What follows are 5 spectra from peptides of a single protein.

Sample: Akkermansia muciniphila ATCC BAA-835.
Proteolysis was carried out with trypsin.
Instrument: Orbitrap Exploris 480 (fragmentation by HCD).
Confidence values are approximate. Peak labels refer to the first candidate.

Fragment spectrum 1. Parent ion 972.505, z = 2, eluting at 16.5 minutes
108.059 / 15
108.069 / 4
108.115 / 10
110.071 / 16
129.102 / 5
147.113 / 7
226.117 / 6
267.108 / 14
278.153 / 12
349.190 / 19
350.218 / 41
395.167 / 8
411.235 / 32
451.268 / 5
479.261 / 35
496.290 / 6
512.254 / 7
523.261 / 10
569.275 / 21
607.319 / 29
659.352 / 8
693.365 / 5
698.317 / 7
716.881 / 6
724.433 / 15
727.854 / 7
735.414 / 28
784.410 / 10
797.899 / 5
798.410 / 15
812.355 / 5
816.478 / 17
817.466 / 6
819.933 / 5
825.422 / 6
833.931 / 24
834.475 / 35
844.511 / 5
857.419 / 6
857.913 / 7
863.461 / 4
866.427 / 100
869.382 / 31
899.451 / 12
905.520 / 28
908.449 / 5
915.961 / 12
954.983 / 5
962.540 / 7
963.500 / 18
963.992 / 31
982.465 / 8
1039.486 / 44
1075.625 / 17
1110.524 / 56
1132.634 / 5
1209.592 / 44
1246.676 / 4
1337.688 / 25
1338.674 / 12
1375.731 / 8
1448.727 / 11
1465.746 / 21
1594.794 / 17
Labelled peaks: y1 +K (147.113), y2 +M (278.153), y3 +A (349.190), y4 +Y (512.254), y5 +G (569.275), y6 +E (698.317), y7 +N (812.355), y8 +G (869.382), y9 +L (982.465), y10 +G (1039.486), y11 +A (1110.524), y12 +V (1209.592), y13 +K (1337.688), y14 +Q (1465.746), y15 +E (1594.794), y15^2 (797.899), y16^2 +H (866.427), y17^2 +V (915.961), b3 +IVH (350.218), b4 +E (479.261), b5 +Q (607.319), b6 +K (735.414), b7 +V (834.475), b8 +A (905.520), b9 +G (962.540), b10 +L (1075.625), b13 +GNE (1375.731), b14^2 +G (716.881), b15^2 +Y (798.410), b16^2 +A (833.931), b17^2 +M (899.451), y1-18 (129.102), y14-17 (1448.727), y16-18^2 (857.419), y16-17^2 (857.913), b7-18 (816.478), b16-17^2 (825.422), a4 (451.268), p-18^2 (963.500), p-17^2 (963.992), internal-HE (267.108), internal-HEQ (395.167), internal-HEQK (523.261), immonium H (110.071)
Possible sequences:
1) IVHEQKVAGLGNEGYAMK: near certain, 99%

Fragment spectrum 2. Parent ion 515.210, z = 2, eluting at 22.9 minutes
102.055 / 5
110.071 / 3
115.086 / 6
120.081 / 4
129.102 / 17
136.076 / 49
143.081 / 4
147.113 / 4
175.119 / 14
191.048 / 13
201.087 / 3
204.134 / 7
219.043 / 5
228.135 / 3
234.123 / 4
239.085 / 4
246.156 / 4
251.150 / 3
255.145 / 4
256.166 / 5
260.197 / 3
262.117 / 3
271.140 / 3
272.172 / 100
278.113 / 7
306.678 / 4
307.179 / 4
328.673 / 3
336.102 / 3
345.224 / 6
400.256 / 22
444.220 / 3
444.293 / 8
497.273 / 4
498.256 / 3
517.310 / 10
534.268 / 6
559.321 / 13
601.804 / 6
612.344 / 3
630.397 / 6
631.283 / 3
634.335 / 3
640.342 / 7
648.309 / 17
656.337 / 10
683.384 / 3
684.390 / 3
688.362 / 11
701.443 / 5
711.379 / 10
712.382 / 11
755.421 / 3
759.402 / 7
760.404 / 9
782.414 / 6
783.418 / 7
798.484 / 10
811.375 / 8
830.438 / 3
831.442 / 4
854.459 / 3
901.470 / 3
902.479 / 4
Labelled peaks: y1 +R (175.119), y2 +P (272.172), y4 +FD (534.268), y5 +N (648.309), y6 +Y (811.375), b2 +DC (219.043), y2-17 (255.145), y5-17 (631.283), a2 (191.048), internal-NF-28 (234.123), internal-NF (262.117), internal-YN (278.113), immonium F (120.081), immonium Y (136.076)
Possible sequences:
1) DCYNFDPR: near certain, 99%

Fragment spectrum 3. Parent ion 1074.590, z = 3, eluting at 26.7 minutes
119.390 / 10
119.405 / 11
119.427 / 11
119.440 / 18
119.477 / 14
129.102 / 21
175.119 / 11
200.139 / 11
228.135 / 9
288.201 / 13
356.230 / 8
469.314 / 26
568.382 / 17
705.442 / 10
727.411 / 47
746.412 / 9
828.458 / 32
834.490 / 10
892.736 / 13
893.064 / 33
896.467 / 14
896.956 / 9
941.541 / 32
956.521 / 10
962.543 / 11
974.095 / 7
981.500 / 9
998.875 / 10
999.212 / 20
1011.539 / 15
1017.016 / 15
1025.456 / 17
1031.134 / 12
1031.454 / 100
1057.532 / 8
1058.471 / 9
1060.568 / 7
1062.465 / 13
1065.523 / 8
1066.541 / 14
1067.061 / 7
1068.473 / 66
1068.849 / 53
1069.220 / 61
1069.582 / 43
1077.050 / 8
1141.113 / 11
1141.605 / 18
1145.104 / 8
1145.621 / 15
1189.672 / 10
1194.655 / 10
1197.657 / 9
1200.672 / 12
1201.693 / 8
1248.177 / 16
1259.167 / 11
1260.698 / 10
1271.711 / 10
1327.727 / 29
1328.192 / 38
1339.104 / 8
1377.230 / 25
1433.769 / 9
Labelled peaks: y1 +R (175.119), y2 +L (288.201), y7 (727.411), y8 +T (828.458), y9 +L (941.541), y11 +MK (1200.672), y12 +A (1271.711), y14^2 +GY (746.412), y17^2 +GNE (896.467), y19^2 +GL (981.500), y20^2 +A (1017.016), y23^2 +QKV (1194.655), y24^2 +E (1259.167), y26^2 +VH (1377.230), y27^2 +I (1433.769), y28^3 +K (998.875), b2 +NL (228.135), b3 +K (356.230), b4 +I (469.314), b5 +V (568.382), b6 +H (705.442), b7 +E (834.490), b8 +Q (962.543), b19^2 (1011.539), b20^2 +M (1077.050), b21^2 +K (1141.113), b22^2 +L (1197.657), b23^2 +T (1248.177), a2 (200.139), y28^3 M+1 (999.212), b21^2 M+1 (1141.605)
Possible sequences:
1) NLKIVHEQKVAGLGNEGYAMKLTPGGVELR: near certain, 99%

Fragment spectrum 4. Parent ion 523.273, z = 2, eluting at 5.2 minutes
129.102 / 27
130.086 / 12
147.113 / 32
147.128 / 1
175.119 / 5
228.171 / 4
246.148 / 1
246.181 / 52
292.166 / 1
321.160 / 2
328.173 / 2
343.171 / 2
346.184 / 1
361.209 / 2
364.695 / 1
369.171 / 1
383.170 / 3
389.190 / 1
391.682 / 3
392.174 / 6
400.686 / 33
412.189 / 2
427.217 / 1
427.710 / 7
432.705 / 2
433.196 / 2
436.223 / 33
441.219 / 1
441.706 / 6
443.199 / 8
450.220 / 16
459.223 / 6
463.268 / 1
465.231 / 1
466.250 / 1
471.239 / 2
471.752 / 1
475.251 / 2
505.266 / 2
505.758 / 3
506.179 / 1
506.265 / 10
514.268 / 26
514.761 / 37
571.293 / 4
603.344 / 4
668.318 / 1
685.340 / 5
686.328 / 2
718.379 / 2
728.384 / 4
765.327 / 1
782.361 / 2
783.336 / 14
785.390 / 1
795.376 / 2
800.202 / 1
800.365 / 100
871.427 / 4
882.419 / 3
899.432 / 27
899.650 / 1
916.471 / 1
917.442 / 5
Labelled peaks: y1 +K (147.113), y2 +V (246.181), y3 +D (361.209), y4 +N (475.251), y5 +K (603.344), y6 +D (718.379), y8^2 +GR (466.250), b3 +NGR (328.173), b4 +D (443.199), b5 +K (571.293), b6 +N (685.340), b6^2 (343.171), b7 +D (800.365), b7^2 (400.686), b8 +V (899.432), b8^2 (450.220), y1-18 (129.102), y1-17 (130.086), y2-18 (228.171), b6-17 (668.318), b7-18 (782.361), b7-17 (783.336), b7-18^2 (391.682), b7-17^2 (392.174), b8-18^2 (441.219), b8-17^2 (441.706), p-18^2 (514.268), p-17^2 (514.761)
Possible sequences:
1) NGRDKNDVK: near certain, 99%

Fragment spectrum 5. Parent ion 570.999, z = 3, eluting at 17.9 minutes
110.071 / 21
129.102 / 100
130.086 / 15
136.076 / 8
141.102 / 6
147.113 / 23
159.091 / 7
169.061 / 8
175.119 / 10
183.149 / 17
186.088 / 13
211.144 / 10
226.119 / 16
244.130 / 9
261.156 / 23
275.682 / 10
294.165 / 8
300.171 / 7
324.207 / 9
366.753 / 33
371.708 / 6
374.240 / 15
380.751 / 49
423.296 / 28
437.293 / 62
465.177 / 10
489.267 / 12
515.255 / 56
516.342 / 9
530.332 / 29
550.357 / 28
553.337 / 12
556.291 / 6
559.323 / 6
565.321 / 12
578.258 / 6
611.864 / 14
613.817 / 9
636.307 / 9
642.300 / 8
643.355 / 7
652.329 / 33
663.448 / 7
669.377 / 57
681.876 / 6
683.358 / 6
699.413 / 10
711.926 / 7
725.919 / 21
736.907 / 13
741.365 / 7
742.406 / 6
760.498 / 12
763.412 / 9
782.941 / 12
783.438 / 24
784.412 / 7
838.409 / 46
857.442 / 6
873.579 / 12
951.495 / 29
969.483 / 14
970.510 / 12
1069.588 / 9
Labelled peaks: y1 +K (147.113), y2 +N (261.156), y3 +I (374.240), y4 +D (489.267), y5 +Y (652.329), y6 +W (838.409), y7 +L (951.495), b2 +HR (294.165), b4 +KK (550.357), b4^2 (275.682), b5^2 +P (324.207), b6 +I (760.498), b6^2 (380.751), b7 +L (873.579), b7^2 (437.293), b8^2 +W (530.332), b9^2 +Y (611.864), b10^2 +D (669.377), b11^2 +I (725.919), b12^2 +N (782.941), y1-18 (129.102), y1-17 (130.086), y2-17 (244.130), p-17^3 (565.321), internal-PI-28 (183.149), internal-PI (211.144), internal-LW (300.171), internal-WYD (465.177), internal-LWYD (578.258), immonium H (110.071), immonium Y (136.076), immonium W (159.091)
Possible sequences:
1) HRKKPILWYDINK: near certain, 99%
Apparently also in the isolation window: GQYGHVVIDVKPNER (3+), giving y1 (175.119), b2 (186.088), y4 (515.255), b6 (642.300), y5 (643.355), b7 (741.365), y7 (857.442), b9 (969.483)

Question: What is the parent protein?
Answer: beta-N-acetylhexosaminidase (Amuc_1032, B2UQX3).

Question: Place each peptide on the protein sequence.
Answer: NLKIVHEQKVAGLGNEGYAMKLTPGGVELR (40-69), IVHEQKVAGLGNEGYAMK (43-60), HRKKPILWYDINK (322-334), DCYNFDPR (400-407), NGRDKNDVK (408-416).

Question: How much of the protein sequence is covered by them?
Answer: Together they cover 60 out of 518 residues (12%).